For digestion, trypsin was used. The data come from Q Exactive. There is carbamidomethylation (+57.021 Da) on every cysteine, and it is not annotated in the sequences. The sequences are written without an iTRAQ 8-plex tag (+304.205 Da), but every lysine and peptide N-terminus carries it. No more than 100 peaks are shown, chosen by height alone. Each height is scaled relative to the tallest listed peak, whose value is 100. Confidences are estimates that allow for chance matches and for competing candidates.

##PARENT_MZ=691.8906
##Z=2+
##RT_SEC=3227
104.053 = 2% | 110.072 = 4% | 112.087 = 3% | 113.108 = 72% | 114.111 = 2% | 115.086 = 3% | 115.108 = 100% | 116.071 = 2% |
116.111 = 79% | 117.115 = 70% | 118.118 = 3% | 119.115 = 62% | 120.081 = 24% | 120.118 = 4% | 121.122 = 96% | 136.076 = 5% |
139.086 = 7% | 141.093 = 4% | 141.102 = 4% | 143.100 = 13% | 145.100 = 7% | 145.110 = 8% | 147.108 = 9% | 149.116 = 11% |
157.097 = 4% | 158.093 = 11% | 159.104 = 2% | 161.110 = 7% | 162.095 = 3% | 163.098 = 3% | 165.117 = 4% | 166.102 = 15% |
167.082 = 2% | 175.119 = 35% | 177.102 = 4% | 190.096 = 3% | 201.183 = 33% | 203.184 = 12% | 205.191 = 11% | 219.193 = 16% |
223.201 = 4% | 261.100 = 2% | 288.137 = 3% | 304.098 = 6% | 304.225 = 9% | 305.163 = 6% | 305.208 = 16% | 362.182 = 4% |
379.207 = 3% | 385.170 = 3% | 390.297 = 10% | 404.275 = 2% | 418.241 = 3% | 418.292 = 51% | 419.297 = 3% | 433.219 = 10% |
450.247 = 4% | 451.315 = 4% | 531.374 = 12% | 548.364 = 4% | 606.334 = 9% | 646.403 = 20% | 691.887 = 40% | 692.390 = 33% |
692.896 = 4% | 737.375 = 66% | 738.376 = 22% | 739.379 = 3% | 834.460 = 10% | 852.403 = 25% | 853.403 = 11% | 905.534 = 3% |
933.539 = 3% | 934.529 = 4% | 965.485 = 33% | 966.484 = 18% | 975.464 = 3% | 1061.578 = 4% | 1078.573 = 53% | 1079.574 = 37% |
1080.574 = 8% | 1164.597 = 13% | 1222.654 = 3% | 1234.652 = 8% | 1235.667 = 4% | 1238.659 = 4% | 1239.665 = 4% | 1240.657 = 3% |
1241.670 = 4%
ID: LIDMGVAGFR
Est. probability: 99%
Mass error: -2.0 ppm
Intensity explained: 70%
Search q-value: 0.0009
Neutral mass: 1381.767 Da
Order taken from the database: none
Peak labels: 115.11 -> reporter ion, 121.12 -> reporter ion, 116.11 -> reporter ion, 113.11 -> reporter ion, 117.12 -> reporter ion, 737.38 -> y7, 119.12 -> reporter ion, 418.29 -> b1, 691.89 -> prec(2+), 175.12 -> y1, 965.49 -> y9, 692.39 -> prec(2+)+i, 852.40 -> y8, 738.38 -> y7+i, 646.40 -> b3, 966.48 -> y9+i, 531.37 -> b2, 158.09 -> y1-NH3, 853.40 -> y8+i, 433.22 -> y4-NH3, 390.30 -> a1, 834.46 -> b5, 606.33 -> y6, 305.16 -> y2-NH3, 304.10 -> internal DMG, 157.10 -> internal GV, 450.25 -> y4, 362.18 -> y3-NH3, 1061.58 -> b8, 692.90 -> prec(2+)+2i, 120.12 -> reporter ion, 379.21 -> y3, 288.14 -> internal MGV, 739.38 -> y7+2i, 112.09 -> imm(R-NH3), 419.30 -> b1+i, 905.53 -> a6, 118.12 -> reporter ion, 933.54 -> b6, 104.05 -> imm(M), 114.11 -> reporter ion